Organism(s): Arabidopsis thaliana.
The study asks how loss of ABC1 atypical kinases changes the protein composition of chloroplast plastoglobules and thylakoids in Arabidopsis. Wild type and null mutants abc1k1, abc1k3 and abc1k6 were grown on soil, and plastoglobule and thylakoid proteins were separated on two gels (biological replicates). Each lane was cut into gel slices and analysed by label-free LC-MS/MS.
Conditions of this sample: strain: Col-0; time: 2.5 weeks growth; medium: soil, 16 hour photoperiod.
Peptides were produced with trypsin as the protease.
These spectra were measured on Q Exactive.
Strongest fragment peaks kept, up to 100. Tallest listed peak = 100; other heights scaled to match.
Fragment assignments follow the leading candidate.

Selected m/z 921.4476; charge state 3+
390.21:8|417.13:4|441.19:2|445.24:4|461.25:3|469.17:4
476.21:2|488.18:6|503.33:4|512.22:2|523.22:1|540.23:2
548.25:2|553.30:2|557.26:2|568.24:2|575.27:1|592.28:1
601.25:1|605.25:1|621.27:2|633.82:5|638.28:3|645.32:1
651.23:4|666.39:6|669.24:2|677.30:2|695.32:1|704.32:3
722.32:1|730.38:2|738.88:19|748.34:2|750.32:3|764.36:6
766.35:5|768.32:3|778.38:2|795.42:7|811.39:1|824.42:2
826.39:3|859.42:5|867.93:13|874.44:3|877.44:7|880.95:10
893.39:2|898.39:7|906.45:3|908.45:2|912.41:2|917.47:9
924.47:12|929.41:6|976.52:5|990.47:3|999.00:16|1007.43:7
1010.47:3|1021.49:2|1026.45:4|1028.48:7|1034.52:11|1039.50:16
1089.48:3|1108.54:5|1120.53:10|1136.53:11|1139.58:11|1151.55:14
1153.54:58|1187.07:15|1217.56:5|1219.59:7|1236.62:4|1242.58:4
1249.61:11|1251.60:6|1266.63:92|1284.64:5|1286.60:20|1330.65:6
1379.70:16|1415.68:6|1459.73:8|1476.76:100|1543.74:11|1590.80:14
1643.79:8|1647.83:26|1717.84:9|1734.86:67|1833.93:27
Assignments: 390.21 b3, 503.33 y4, 553.30 int. PILND, 633.82 y10++, 666.39 y5, 677.30 b6-H2O, 730.38 y12-NH3++, 738.88 y12++, 748.34 b7-H2O, 766.35 b7, 795.42 y6, 824.42 y14++, 859.42 y15-NH3++, 867.93 y15++, 906.45 y7-H2O, 917.47 y16++, 924.47 y7, 929.41 b8, 990.47 y17-NH3++, 999.00 y17++, 1010.47 b9-H2O, 1021.49 y8-H2O, 1028.48 b9, 1034.52 y18++, 1039.50 y8, 1108.54 b11-CH4SO, 1136.53 y9-NH3, 1151.55 y20++, 1153.54 y9, 1187.07 y21++, 1219.59 y22-CH4SO++, 1242.58 y22-H2O++, 1249.61 y10-NH3, 1251.60 y22++, 1266.63 y10, 1379.70 y11, 1459.73 y12-NH3, 1476.76 y12, 1590.80 y13, 1647.83 y14, 1717.84 y15-NH3, 1734.86 y15, 1833.93 y16
Interpretation: FLEASM(+15.99)AYVSGNPILNDEEYDKLK (firm)
Chemical formula: C123H188N28O42S | Theoretical neutral mass: 2761.3157 Da | Precursor error: +1.9 ppm | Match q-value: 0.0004